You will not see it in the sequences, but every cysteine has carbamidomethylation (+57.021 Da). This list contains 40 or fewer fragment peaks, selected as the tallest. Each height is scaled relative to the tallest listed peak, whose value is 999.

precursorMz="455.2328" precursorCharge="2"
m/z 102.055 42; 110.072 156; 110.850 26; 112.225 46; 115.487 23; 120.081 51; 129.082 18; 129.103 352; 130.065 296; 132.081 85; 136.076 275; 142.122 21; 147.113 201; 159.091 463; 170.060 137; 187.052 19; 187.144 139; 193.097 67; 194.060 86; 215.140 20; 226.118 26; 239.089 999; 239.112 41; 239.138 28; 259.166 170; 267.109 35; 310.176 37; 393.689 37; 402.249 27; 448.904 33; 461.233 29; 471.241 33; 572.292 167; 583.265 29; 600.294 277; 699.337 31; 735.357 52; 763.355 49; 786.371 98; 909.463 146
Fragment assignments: 102.055 (E immonium); 129.103 (y1-H2O); 136.076 (Y immonium); 147.113 (y1); 215.140 (a2); 310.176 (y2); 471.241 (b4); 572.292 (a5); 600.294 (b5); 735.357 (a6); 763.355 (b6); 909.463 (parent)
Hits:
#1 LEEVEYK (prob. 0.35)
Measured neutral mass: 908.451 Da

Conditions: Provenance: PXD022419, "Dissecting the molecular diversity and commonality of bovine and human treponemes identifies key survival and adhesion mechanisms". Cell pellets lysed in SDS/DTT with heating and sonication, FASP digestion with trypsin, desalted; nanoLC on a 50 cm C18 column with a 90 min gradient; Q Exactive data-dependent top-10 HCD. Sample conditions: organism: Treponema pedis; material: cell pellet. enzyme=trypsin. Instrument: Q Exactive.